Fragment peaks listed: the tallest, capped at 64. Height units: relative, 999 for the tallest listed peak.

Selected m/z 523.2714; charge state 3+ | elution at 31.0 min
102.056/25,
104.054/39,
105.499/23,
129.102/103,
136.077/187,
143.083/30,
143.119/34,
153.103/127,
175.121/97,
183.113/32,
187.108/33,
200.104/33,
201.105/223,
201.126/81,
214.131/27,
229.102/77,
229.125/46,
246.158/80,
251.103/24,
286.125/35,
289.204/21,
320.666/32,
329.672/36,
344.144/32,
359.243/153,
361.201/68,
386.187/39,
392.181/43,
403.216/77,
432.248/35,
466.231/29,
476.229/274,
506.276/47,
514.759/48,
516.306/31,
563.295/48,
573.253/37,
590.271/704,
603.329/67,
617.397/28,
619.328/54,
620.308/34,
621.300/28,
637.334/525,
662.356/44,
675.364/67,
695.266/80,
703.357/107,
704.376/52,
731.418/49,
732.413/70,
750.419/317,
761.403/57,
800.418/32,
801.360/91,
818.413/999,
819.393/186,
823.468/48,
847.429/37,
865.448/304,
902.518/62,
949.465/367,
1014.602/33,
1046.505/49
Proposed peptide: RGFDNLDLDYLAR (confidence 0.99)
Modifications: none
Calculated mass: 1566.7791 Da
Precursor mass error: +8.5 ppm
Backbone bonds with an ion: 11 of 12
Source protein: Glutamate--tRNA ligase (gltX, A0A4P6HHH1)
Location: 329-341
Peaks accounted for: b5 at 590.271; y5 at 637.334; y6 at 750.419; y7 at 865.448; b4 at 476.229; imm(Y) at 136.077; y3 at 359.243; b6 at 703.357; y1 at 175.121; b7-NH3 at 801.360; y2 at 246.158; y6-H2O at 732.413; b3 at 361.201; a6 at 675.364; y5-H2O at 619.328; b9 at 1046.505; internal LDY at 392.181; y7-H2O at 847.429; y5-NH3 at 620.308; b2 at 214.131

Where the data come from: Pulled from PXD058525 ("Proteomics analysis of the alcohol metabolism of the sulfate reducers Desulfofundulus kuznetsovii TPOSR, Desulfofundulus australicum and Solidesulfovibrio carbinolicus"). Experimental condition: material: cells; genotype: wild type; treatment: electron donor: ethanol; dose: 20 mM; medium: sulfate basal medium with cobalt and vitamin B12; time: mid-exponential phase. Peptides were produced with trypsin as the protease. Note that the data were acquired on Orbitrap Exploris 480 with HCD fragmentation.